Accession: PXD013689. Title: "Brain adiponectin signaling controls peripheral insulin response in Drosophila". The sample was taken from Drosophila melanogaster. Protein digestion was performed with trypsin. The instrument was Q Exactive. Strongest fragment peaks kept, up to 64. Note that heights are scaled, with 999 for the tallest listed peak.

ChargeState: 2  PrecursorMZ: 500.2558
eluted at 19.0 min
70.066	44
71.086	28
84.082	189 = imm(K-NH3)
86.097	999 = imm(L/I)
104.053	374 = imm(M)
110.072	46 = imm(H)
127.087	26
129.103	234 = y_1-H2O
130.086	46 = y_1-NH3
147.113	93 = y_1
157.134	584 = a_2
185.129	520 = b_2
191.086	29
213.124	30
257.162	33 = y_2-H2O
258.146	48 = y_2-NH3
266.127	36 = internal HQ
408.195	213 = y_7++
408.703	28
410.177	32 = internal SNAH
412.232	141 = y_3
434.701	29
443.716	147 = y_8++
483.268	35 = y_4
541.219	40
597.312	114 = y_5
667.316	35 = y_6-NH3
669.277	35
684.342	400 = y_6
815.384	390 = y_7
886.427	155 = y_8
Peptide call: LAMSNAHQK (very strong)
Modified residues: none | Calculated monoisotopic mass: 998.4967 Da | Precursor mass error: +0.3 ppm | Cleavages seen: 7 of 8 | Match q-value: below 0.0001 | Observed mass: 998.497 Da